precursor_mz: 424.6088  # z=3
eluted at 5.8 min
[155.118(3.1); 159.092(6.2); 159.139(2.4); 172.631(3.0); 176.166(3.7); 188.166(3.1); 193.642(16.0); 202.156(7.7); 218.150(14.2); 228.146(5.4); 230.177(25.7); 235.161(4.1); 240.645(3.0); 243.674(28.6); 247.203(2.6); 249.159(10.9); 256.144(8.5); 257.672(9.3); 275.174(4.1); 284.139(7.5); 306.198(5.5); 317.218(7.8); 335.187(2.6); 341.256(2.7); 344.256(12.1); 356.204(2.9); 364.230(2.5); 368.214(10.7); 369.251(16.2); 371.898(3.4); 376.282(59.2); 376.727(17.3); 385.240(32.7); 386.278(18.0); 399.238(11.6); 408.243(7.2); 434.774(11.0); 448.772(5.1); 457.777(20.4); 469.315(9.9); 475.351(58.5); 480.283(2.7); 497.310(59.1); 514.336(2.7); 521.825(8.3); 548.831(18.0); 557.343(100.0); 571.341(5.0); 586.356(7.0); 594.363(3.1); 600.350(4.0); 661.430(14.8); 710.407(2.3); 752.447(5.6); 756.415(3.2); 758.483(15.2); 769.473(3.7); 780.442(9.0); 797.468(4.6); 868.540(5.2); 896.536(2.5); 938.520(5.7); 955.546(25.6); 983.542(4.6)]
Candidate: [TMT6plex]-RQVSPVK[TMT6plex]
Match probability: 70%
Measured neutral mass: 1270.805 Da
Annotation:
376.282,y(1)
475.351,y(2)
386.278,b(1)
193.642,b(1)++
514.336,b(2)
257.672,b(2)++
399.238,b(5)++
448.772,b(6)++
868.540,y(6)-H2O
434.774,y(6)-H2O++
497.310,b(2)-NH3
249.159,b(2)-NH3++

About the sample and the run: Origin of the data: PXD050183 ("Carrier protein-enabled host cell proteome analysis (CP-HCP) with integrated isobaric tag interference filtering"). Sample source (organism): Escherichia coli. Conditions of this sample: strain: DH5-alpha; material: cell lysate digest; medium: LB broth. The peptides result from digestion with trypsin. These are HCD spectra acquired on Orbitrap Fusion.